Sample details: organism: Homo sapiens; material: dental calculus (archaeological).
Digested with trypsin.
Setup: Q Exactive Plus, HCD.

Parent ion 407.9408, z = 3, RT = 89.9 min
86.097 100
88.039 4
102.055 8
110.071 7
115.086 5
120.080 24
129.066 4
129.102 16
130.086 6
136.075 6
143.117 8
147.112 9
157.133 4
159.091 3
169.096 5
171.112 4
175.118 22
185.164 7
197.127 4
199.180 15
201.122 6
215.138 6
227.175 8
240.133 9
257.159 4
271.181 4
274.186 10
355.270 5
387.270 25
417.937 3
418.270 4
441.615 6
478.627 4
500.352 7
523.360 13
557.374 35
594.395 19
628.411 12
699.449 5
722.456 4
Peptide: KLLPAAAGLLVR 99%
PTMs: none | Chemical formula: C57H104N16O13 | Calculated mass: 1220.7969 Da | Precursor mass error: +3.0 ppm | Matched intensity: 71% | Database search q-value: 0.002 | Neutral mass: 1220.801 Da | Peptide ends: one end was not made by the enzyme
Assigned peaks: 86.10 (imm. L/I); 129.07 (internal-AG); 143.12 (internal-GL-CO); 169.10 (internal-PA); 171.11 (internal-GL); 175.12 (y1); 199.18 (internal-LL-CO); 227.18 (internal-LL); 240.13 (internal-PAA); 257.16 (y2-NH3); 274.19 (y2); 355.27 (b3); 387.27 (y3); 418.27 (b9 2+); 500.35 (y4); 523.36 (b5); 557.37 (y5); 594.40 (b6); 628.41 (y6); 699.45 (y7); 722.46 (b8)